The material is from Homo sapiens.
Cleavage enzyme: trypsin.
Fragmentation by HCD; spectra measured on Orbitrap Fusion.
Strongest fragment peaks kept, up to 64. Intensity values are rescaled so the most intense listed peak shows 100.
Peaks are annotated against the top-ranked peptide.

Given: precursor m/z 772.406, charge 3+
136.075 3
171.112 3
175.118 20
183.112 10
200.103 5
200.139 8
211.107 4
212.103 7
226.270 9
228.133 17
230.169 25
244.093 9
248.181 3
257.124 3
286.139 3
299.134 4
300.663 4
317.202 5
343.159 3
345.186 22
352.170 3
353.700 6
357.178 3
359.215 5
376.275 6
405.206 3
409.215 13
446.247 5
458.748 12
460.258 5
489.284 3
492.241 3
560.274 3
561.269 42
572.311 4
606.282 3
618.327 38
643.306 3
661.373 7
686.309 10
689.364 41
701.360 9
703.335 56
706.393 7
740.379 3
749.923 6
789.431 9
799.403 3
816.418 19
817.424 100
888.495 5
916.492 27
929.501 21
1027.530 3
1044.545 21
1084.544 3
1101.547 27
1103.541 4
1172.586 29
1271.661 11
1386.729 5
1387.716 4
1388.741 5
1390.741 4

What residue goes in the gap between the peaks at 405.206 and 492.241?
A difference of 87.035 is observed; it matches serine (S), residue mass 87.032.

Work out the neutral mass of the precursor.
2314.196 Da; that is (m/z − 1.00728) times 3.

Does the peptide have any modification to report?
Yes, this peptide has a TMT 6/10/11-plex tag on the N-terminus.

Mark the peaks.
VA internal 171.112
y1 175.118
AQ internal 200.103
QV-CO internal 200.139
PN internal 212.103
QV internal 228.133
intact tag 230.169
AGD internal 244.093
GAQ internal 257.124
GDL internal 286.139
PNS internal 299.134
VAGD internal 343.159
y6(2+) 352.170
AGDL internal 357.178
b1 359.215
y3 405.206
b2 460.258
y4 492.241
y5 606.282
b4 618.327
a5 661.373
y6-NH3 686.309
b5 689.364
y6 703.335
a6 789.431
b6-H2O 799.403
y7 816.418
b6 817.424
a7 888.495
b7 916.492
y8 929.501
b8-NH3 1027.530
b8 1044.545
y10 1101.547
y11 1172.586
b11 1271.661

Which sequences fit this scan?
{"(tmt)-ETTGAQVQVAGDLLPNSTER": 0.99}

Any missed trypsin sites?
No.

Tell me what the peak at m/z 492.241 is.
m/z: 492.241 | Ion: y4 | Description: the last 4 residues (STER), charge 1+